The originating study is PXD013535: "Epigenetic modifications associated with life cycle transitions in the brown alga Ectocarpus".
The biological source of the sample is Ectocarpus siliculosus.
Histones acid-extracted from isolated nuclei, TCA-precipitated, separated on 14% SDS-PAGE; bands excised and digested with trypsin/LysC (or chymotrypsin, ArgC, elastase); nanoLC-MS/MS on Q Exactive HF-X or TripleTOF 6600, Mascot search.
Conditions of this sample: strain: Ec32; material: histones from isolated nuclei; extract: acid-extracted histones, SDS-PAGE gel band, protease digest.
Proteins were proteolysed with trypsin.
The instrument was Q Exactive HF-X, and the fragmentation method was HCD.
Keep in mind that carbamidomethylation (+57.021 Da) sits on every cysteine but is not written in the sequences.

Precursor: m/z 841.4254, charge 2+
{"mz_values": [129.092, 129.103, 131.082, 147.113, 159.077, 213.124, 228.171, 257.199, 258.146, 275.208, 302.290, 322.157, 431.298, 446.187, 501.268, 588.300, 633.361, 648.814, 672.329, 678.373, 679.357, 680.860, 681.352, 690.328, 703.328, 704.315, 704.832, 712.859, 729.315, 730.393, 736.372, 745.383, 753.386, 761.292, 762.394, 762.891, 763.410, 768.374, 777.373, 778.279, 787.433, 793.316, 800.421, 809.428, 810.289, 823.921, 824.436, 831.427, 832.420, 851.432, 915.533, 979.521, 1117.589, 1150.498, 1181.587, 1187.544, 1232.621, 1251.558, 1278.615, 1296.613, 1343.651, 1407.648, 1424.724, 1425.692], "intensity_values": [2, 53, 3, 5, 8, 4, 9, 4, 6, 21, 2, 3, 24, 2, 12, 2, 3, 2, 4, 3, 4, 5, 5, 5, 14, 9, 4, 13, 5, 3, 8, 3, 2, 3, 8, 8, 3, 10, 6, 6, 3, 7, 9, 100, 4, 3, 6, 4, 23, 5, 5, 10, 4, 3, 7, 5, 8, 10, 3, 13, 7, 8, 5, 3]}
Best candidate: SAVKDSDKM(+15.99)ASDGVKK - 99%
Mods: oxidation on M9
Molecular formula: C68H120N20O27S
Precursor mass error: +0.6 ppm
Intensity explained: 78%
From protein: Uncharacterized protein (Esi_0176_0063, D8LGT3)
Residues: 95-110
Species: Ectocarpus siliculosus
Measured neutral mass: 1680.836 Da
Order not shown by the fragments: S1-A2, M9-A10, S11-D12, G13-V14
Assigned peaks: y1-H2O at 129.10; a2 at 131.08; y1 at 147.11; b2 at 159.08; int. VK at 228.17; y2-H2O at 257.20; b3 at 258.15; y2 at 275.21; y4 at 431.30; int. KDSD at 446.19; b5 at 501.27; b6 at 588.30; y6 at 633.36; y12²⁺ at 648.81; y13-CH4SO²⁺ at 680.86; b7 at 703.33; y13²⁺ at 712.86; y14-CH4SO²⁺ at 730.39; y14-H2O²⁺ at 753.39; y14²⁺ at 762.39; y14²⁺ 13C at 762.89; b15²⁺ at 768.37; y8-CH4SO at 787.43; parent-CH4SO²⁺ at 809.43; b8 at 831.43; parent-H2O²⁺ at 832.42; y8 at 851.43; y9-CH4SO at 915.53; y9 at 979.52; y11-CH4SO at 1117.59; y11 at 1181.59; y12-CH4SO at 1232.62; b12 at 1251.56; y12-H2O at 1278.62; y12 at 1296.61; b14-CH4SO at 1343.65; b14 at 1407.65